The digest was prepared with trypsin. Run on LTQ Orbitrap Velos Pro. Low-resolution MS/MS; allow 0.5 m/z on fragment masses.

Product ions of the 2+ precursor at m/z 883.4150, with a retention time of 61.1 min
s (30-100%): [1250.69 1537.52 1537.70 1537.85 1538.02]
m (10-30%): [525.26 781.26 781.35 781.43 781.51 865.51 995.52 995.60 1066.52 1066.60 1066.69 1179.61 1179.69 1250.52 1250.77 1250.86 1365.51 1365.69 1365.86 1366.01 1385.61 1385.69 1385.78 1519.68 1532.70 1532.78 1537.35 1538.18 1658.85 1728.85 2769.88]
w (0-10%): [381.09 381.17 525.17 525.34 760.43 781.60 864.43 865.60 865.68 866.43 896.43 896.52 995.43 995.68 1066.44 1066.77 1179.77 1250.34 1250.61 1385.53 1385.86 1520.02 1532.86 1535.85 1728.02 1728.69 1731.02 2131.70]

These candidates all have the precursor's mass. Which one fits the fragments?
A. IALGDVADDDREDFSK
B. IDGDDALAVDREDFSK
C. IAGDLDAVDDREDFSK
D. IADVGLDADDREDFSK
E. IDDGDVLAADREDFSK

B; IDGDDALAVDREDFSK. Matched b and y ions by option: 5 for A, 11 for B, 5 for C, 5 for D and 8 for E.

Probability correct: 0.99
Fragment ions: 381.17 y3 | 760.43 y14-H2O^2 | 781.43 y6 | 896.43 y7 | 995.52 y8 | 1066.60 y9 | 1179.69 y10 | 1250.69 y11 | 1365.86 y12 | 1385.69 b13 | 1519.68 y14-H2O | 1532.78 b14 | 1537.85 y14